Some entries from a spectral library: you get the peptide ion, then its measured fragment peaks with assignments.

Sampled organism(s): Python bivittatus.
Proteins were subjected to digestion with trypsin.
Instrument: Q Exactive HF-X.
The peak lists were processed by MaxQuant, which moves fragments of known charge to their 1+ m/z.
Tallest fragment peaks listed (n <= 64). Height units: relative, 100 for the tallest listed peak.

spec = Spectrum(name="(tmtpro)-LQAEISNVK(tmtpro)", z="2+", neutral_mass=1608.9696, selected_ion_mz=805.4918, moz=[110.07, 173.15, 175.12, 179.17, 230.17, 232.18, 233.18, 248.19, 305.21, 321.21, 323.23, 388.29, 390.30, 418.30, 434.26, 446.29, 451.32, 464.24, 489.37, 517.37, 562.35, 579.27, 579.38, 609.35, 631.41, 650.42, 664.36, 691.36, 692.36, 709.43, 722.43, 746.44, 751.46, 773.48, 777.45, 796.49, 831.53, 859.52, 864.55, 942.56, 960.57, 979.58, 1013.59, 1031.61, 1037.57, 1048.64, 1076.59, 1093.62, 1131.67, 1159.66, 1177.68, 1192.69, 1224.69, 1305.77, 1377.81, 1380.82, 1431.82, 1432.80, 1436.83, 1448.84, 1453.86, 1543.92, 1592.95, 1609.98], I=[3, 2, 2, 2, 22, 4, 8, 2, 25, 9, 4, 7, 20, 42, 3, 2, 32, 2, 2, 18, 5, 18, 15, 5, 7, 19, 4, 2, 25, 2, 4, 33, 16, 2, 8, 2, 2, 14, 17, 3, 14, 6, 5, 9, 2, 2, 2, 12, 2, 10, 3, 15, 2, 4, 2, 5, 5, 2, 12, 33, 66, 1, 8, 100], annotation=["", "", "", "", "", "", "", "", "whole tag", "", "", "", "a1", "b1", "", "", "y1", "", "", "", "", "", "", "", "", "", "", "", "", "", "", "b4", "y4", "", "", "parent-H2O++", "a5", "b5", "y5", "", "", "", "", "", "", "", "", "", "a8", "b8", "", "y8", "", "", "", "", "", "", "", "", "", "", "", "parent"])
Confidence: probable

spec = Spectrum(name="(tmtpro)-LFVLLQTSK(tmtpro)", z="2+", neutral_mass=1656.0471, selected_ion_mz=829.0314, moz=[110.07, 120.08, 136.08, 159.09, 175.12, 179.17, 230.17, 232.18, 233.18, 247.14, 248.19, 302.11, 305.21, 323.22, 323.23, 360.23, 388.29, 390.30, 404.28, 418.30, 419.26, 451.32, 533.33, 537.37, 538.35, 548.37, 565.37, 624.05, 636.44, 639.40, 645.43, 664.44, 733.76, 749.45, 749.52, 750.43, 767.46, 776.93, 777.52, 791.42, 862.61, 880.54, 890.49, 890.60, 904.51, 907.63, 993.63, 1018.66, 1033.55, 1092.70, 1101.70, 1119.71, 1148.58, 1239.76, 1263.60, 1352.85, 1424.88, 1427.89, 1478.90, 1482.91, 1496.92, 1500.93, 1639.04, 1657.06], I=[12, 13, 6, 10, 4, 3, 22, 6, 11, 2, 2, 3, 24, 5, 7, 3, 8, 15, 4, 52, 2, 36, 3, 6, 22, 15, 44, 2, 9, 28, 19, 49, 5, 3, 4, 9, 25, 2, 48, 7, 2, 26, 3, 26, 4, 4, 26, 16, 3, 12, 3, 7, 2, 16, 5, 5, 4, 3, 8, 4, 43, 65, 4, 100], annotation=["", "immonium F", "", "", "", "", "", "", "", "int FV", "", "", "whole tag", "", "", "int FVL", "", "a1", "", "b1", "", "y1", "", "a2", "y2", "", "b2", "", "a3", "y3", "", "b3", "", "y4-H2O", "a4", "y4-NH3", "y4", "", "b4", "", "a5", "y5", "", "b5", "", "", "y6", "b6", "", "y7", "b7-H2O", "b7", "", "y8", "", "", "", "", "", "", "", "", "", "parent"])
Confidence: confident

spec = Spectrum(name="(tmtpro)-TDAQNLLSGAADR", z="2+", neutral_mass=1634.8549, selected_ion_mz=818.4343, moz=[110.07, 112.09, 136.08, 158.09, 175.12, 230.17, 232.18, 233.18, 273.12, 305.21, 323.22, 344.16, 361.18, 388.29, 406.26, 417.72, 433.27, 451.32, 489.24, 519.31, 521.29, 522.36, 546.36, 576.27, 592.33, 683.42, 689.36, 718.48, 720.38, 796.42, 802.44, 809.43, 834.43, 899.46, 916.48, 947.51, 1044.54, 1060.60, 1115.58, 1117.53, 1147.63, 1212.58, 1230.61, 1275.69, 1300.61, 1306.63, 1331.66, 1388.67, 1403.69, 1406.70, 1436.72, 1444.71, 1457.70, 1460.71, 1461.72, 1474.72, 1479.74, 1503.72, 1507.73, 1618.84, 1635.86], I=[4, 1, 2, 2, 21, 6, 1, 3, 2, 6, 4, 1, 1, 2, 4, 2, 2, 2, 3, 1, 11, 1, 1, 4, 2, 2, 2, 1, 4, 1, 3, 4, 8, 2, 3, 8, 2, 4, 26, 2, 1, 1, 6, 1, 3, 3, 3, 1, 3, 4, 1, 1, 9, 2, 13, 46, 75, 4, 3, 5, 100], annotation=["", "immonium R-NH3", "", "y1-NH3", "y1", "", "", "", "y2-NH3", "whole tag", "", "y3-NH3", "y3", "", "b1", "", "", "", "y5", "", "b2", "", "", "y6", "b3", "", "y7", "", "b4", "", "y8", "parent-H2O++", "b5", "y9-NH3", "y9", "b6", "y10", "b7", "y11", "", "b8", "", "y12", "b10", "", "", "", "", "", "", "", "b12-NH3", "", "", "", "", "", "", "", "", "parent"])
Confidence: confident

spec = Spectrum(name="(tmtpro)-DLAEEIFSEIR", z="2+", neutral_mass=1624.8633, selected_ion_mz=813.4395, moz=[110.07, 120.08, 158.09, 175.12, 230.17, 233.18, 271.18, 288.20, 305.21, 323.22, 334.14, 420.24, 451.32, 504.28, 533.33, 538.35, 651.35, 733.41, 758.44, 764.43, 834.45, 862.45, 871.52, 893.47, 975.53, 1022.51, 1055.64, 1093.55, 1122.60, 1191.62, 1206.64, 1207.72, 1209.63, 1320.66, 1338.68, 1393.70, 1396.71, 1447.71, 1452.73, 1465.73, 1469.75, 1495.74, 1607.86, 1625.87], I=[2, 4, 2, 11, 4, 1, 2, 17, 2, 2, 2, 10, 2, 1, 3, 1, 2, 5, 3, 7, 1, 14, 3, 5, 8, 3, 2, 5, 3, 1, 22, 5, 1, 4, 2, 2, 3, 5, 11, 38, 70, 8, 3, 100], annotation=["", "immonium F", "y1-NH3", "y1", "", "", "y2-NH3", "y2", "whole tag", "", "", "b1", "", "y4", "b2", "", "y5", "b4", "", "y6", "a5", "b5", "", "y7", "b6", "y8", "", "y9", "b7", "b8-H2O", "y10", "", "b8", "b9-H2O", "b9", "", "", "", "", "", "", "", "", "parent"])
Confidence: confident

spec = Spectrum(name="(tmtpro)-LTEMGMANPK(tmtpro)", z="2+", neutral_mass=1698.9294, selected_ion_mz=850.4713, moz=[110.07, 138.05, 158.09, 173.15, 175.12, 186.09, 230.17, 232.18, 233.18, 248.19, 305.21, 323.23, 345.22, 348.26, 388.29, 390.30, 393.25, 404.28, 418.30, 420.24, 433.27, 451.32, 519.35, 548.37, 567.30, 620.39, 648.39, 662.42, 668.36, 733.45, 779.43, 836.45, 864.48, 921.50, 939.49, 967.48, 1032.50, 1033.52, 1037.53, 1039.52, 1052.55, 1107.53, 1121.66, 1124.56, 1133.54, 1152.55, 1152.66, 1220.72, 1280.61, 1328.69, 1470.75, 1494.68, 1521.69, 1526.76, 1538.70, 1539.72, 1542.73, 1542.76, 1544.78, 1568.70, 1655.83, 1682.90, 1699.94, 2392.28], I=[6, 5, 4, 4, 7, 3, 34, 5, 10, 3, 28, 16, 5, 3, 10, 12, 6, 3, 33, 12, 6, 25, 11, 100, 3, 4, 24, 16, 9, 11, 16, 20, 7, 11, 6, 21, 8, 3, 19, 5, 5, 4, 5, 6, 5, 36, 3, 3, 25, 4, 3, 3, 4, 7, 10, 35, 3, 4, 45, 4, 5, 5, 28, 6], annotation=["", "", "int AN-CO", "", "", "int AN", "", "", "", "", "whole tag", "", "", "", "", "a1", "", "", "b1", "", "", "y1", "b2", "y2", "", "a3", "b3", "y3", "", "y4", "b4", "b5", "y5", "y6", "", "", "", "", "", "", "y7", "", "", "", "", "", "", "", "", "", "", "", "", "", "", "", "", "", "", "", "", "", "parent", ""])
Confidence: confident